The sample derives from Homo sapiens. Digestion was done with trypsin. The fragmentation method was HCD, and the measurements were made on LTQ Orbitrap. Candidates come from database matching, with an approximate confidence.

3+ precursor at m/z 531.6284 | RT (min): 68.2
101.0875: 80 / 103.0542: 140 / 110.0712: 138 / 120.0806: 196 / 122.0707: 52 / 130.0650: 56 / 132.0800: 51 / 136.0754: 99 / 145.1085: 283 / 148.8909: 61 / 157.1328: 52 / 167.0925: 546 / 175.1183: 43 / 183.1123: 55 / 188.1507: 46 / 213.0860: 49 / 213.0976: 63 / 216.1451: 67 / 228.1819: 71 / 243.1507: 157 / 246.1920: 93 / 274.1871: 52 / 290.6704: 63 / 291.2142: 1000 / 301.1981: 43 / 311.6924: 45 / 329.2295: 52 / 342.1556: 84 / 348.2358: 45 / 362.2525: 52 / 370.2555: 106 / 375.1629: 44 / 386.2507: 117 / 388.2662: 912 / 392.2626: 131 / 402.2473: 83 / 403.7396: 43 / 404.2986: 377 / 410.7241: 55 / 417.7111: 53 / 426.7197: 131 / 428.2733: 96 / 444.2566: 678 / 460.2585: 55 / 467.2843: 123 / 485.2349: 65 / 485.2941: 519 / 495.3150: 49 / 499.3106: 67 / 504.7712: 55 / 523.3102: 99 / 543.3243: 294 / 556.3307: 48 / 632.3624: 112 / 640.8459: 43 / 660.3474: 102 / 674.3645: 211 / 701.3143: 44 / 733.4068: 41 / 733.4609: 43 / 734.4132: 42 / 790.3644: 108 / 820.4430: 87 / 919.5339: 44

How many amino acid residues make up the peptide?
Length: 11 residues.

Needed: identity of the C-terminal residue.
Lysine, K.

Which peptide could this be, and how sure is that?
1) [+144.1021]-ALDVMVSTFH[+57.0215]K[+144.1021] - 0.90

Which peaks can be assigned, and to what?
291.2142: y1; 485.2941: y2; 243.1507: y2^2; 632.3624: y3; 733.4068: y4; 820.4430: y5; 410.7241: y5^2; 460.2585: y6^2; 216.1451: b1; 329.2295: b2; 444.2566: b3; 543.3243: b4; 674.3645: b5; 274.1871: y1-NH3; 467.2843: y2-H2O; 188.1507: a1; 342.1556: int(FH[+57.0215]); 110.0712: imm H; 120.0806: imm F; 145.1085: intact tag

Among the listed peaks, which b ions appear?
b1, b2, b3, b4 and b5.